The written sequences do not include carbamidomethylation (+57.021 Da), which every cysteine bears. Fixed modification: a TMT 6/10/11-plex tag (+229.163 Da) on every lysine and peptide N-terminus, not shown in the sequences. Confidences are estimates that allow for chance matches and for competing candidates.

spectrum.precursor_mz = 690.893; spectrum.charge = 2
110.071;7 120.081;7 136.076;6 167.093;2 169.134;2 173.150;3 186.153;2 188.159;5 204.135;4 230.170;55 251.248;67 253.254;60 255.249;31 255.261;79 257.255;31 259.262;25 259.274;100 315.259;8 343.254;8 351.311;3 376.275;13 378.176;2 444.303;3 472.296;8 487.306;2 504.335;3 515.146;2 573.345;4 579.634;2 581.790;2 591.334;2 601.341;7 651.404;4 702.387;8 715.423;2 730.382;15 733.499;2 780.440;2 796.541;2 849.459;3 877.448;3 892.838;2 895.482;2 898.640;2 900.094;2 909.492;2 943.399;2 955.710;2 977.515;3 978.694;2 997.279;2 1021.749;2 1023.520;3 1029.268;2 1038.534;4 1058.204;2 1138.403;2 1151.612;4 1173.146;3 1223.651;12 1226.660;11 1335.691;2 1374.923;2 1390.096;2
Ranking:
1. LEEEFQK [0.90]
Bonds covered: 6 of 6 | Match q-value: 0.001 | Observed mass: 1379.771 Da | Residues whose order the peaks leave open: none
Fragment matches:
376.275 y1
504.335 y2
651.404 y3
780.440 y4
909.492 y5
1038.534 y6
343.254 b1
472.296 b2
601.341 b3
730.382 b4
877.448 b5
487.306 y2-NH3
315.259 a1
444.303 a2
573.345 a3
702.387 a4
849.459 a5
120.081 Imm-F
230.170 intact tag

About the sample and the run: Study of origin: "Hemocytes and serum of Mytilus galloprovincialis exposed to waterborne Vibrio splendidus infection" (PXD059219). The origin of the sample is Mytilus galloprovincialis. Recorded for this sample: run type: fraction series; material: hemocytes; tmt mix: 5 control and 5 Vibrio splendidus infected pools; fraction: high pH fraction 3. Peptides were generated by digestion with trypsin. Spectrometer: LTQ Orbitrap Elite.